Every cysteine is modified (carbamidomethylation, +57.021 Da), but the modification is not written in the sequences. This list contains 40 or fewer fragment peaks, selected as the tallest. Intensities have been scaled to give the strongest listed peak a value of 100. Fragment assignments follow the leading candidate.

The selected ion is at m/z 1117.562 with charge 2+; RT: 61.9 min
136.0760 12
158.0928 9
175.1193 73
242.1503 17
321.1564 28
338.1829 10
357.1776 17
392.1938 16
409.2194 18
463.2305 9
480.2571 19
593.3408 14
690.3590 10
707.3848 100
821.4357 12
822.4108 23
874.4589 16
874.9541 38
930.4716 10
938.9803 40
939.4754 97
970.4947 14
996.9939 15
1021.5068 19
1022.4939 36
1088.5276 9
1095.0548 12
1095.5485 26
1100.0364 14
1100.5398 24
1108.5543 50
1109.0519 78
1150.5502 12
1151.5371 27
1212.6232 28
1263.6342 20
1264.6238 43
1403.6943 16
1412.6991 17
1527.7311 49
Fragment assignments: 175.1193 y1 | 338.1829 y2 | 409.2194 y3 | 480.2571 y4 | 593.3408 y5 | 707.3848 y6 | 822.4108 y7 | 1022.4939 y9 | 1151.5371 y10 | 1264.6238 y11 | 874.9541 y15++ | 939.4754 y16++ | 996.9939 y17++ | 242.1503 b2 | 357.1776 b3 | 970.4947 b8 | 1212.6232 b10 | 1412.6991 b12 | 1527.7311 b13 | 158.0928 y1-NH3 | 321.1564 y2-NH3 | 392.1938 y3-NH3 | 463.2305 y4-NH3 | 690.3590 y6-NH3 | 1403.6943 y12-NH3 | 930.4716 y16-H2O++ | 1108.5543 precursor-H2O++ | 1109.0519 precursor-NH3++ | 136.0760 imm(Y)
Suggested sequence: LQDETNLRLEAEN(+0.98)NLAAYR
P(correct): 99%
Mods: deamidation on N13; Chemical formula: C94H152N28O35; Monoisotopic mass: 2233.0975 Da; Bond coverage: 13 of 18; Observed mass: 2233.109 Da; Order not fixed by the main ion series: L1-Q2, T5-R8, A11-E12

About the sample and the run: Species: Homo sapiens. Enzyme: trypsin. Tandem mass spectra were obtained by HCD.